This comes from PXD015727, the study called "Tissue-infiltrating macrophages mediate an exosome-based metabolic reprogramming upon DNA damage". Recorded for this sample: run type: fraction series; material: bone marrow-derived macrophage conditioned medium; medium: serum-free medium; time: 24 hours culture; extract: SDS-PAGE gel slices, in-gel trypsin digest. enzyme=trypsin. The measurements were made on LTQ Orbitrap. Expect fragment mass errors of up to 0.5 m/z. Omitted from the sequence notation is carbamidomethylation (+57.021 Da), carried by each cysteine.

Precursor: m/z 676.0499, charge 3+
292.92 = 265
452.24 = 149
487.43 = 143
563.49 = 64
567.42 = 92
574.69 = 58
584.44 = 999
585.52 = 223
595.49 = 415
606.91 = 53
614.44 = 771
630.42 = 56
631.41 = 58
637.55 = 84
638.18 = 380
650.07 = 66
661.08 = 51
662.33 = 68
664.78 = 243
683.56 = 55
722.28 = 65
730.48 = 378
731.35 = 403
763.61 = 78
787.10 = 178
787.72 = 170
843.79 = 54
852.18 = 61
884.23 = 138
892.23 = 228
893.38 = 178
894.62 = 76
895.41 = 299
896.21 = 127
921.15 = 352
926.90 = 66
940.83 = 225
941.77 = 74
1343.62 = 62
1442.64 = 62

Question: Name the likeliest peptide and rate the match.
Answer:
1. DAGPLLISLKDGYVPPKSR	99%

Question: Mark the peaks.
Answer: 292.92 = y5^2, 452.24 = y8^2, 487.43 = y4, 567.42 = b6, 584.44 = y5, 585.52 = y5 13C, 595.49 = y16^3, 614.44 = y17^3, 630.42 = y11^2, 638.18 = y18^3, 662.33 = b7-H2O, 683.56 = y6, 730.48 = y13^2, 787.10 = y14^2, 843.79 = y15^2, 892.23 = y16^2, 926.90 = b18^2, 1343.62 = b13

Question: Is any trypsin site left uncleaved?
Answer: Uncut after K10 and K17; total 2.